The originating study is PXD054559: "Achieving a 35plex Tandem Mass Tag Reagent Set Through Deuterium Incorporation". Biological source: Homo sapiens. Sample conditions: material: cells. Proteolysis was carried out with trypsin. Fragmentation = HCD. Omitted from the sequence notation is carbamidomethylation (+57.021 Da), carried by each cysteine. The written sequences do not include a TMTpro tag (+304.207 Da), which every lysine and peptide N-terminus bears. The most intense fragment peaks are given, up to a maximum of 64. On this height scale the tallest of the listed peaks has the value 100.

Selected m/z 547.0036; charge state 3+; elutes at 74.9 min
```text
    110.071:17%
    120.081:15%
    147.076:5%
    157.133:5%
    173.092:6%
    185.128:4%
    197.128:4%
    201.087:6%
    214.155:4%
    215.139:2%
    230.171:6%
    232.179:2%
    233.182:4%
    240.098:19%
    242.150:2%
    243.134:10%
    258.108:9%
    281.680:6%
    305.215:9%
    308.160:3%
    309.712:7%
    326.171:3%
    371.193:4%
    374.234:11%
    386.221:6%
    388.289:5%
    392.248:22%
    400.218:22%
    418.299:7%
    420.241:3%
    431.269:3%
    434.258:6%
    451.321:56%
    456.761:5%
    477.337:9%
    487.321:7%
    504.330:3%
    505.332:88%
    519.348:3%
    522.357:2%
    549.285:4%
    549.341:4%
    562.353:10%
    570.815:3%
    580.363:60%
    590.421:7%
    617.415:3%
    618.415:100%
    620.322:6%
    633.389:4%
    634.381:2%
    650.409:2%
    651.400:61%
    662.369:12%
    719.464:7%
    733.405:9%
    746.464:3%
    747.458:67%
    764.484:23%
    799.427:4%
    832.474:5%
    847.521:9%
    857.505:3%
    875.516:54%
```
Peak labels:
* 451.321 = y1 +K
* 580.363 = y2 +E
* 651.400 = y3 +A
* 764.484 = y4 +L
* 392.248 = b1 +S
* 505.332 = b2 +I
* 618.415 = b3 +L
* 747.458 = b4 +E
* 875.516 = b5 +Q
* 562.353 = y2-H2O
* 281.680 = y2-H2O++
* 633.389 = y3-H2O
* 374.234 = y4-NH3++
* 487.321 = b2-H2O
* 857.505 = b5-H2O
* 477.337 = a2
* 590.421 = a3
* 719.464 = a4
* 847.521 = a5
* 157.133 = int LA-CO
* 173.092 = int AE-CO
* 185.128 = int LA
* 201.087 = int AE
* 214.155 = int QL-CO
* 215.139 = int LE-CO
* 240.098 = int EQ-H2O
* 242.150 = int QL
* 243.134 = int LE
* 258.108 = int EQ
* 371.193 = int LEQ
* 305.215 = whole tag
Peptide call: SILEQLAEK, confident
Mods: only the fixed ones
Chemical formula: C61[13C]14H129N13[15N]4O22
Monoisotopic mass: 1637.9849 Da
Explained intensity: 78%
Backbone bonds with an ion: 8 of 8
Taxon: Homo sapiens
Measured neutral mass: 1637.989 Da
Residues the ladder does not order: none